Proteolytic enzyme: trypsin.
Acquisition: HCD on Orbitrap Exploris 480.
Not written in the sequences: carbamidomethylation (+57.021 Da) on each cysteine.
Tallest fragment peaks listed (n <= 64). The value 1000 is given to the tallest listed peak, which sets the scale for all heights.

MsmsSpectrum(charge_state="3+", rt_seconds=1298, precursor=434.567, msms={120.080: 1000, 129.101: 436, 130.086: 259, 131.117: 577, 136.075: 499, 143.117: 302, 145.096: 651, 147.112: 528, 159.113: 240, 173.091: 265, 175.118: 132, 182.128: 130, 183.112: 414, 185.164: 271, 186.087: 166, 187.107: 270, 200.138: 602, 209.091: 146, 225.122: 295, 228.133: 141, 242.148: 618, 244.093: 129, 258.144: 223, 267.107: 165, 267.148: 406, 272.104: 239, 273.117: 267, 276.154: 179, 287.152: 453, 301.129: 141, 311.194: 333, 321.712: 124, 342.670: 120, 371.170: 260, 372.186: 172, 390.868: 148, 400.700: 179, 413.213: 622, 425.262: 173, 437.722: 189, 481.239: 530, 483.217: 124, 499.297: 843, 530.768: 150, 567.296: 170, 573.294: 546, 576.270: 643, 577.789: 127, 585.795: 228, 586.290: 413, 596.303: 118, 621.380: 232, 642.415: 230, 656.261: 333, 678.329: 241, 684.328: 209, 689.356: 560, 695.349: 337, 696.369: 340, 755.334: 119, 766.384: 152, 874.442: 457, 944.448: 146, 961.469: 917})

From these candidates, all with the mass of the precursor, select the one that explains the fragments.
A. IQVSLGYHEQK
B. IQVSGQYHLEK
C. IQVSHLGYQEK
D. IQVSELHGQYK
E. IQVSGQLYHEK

Answer: E
How many b and y ions match? 7 for A, 9 for B, 8 for C, 7 for D and 11 for E.

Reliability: almost certain
Fragment assignments: y1-H2O 129.101, y1-NH3 130.086, immonium Y 136.075, y1 147.112, b2-NH3 225.122, b2 242.148, y2-H2O 258.144, int SGQ 273.117, y2 276.154, int QVSG 372.186, y6-NH3++ 400.700, y3 413.213, y7++ 437.722, y8++ 481.239, y9++ 530.768, y4 576.270, y10-H2O++ 585.795, y10-NH3++ 586.290, b6-NH3 596.303, y5 689.356, y7 874.442, y8-NH3 944.448, y8 961.469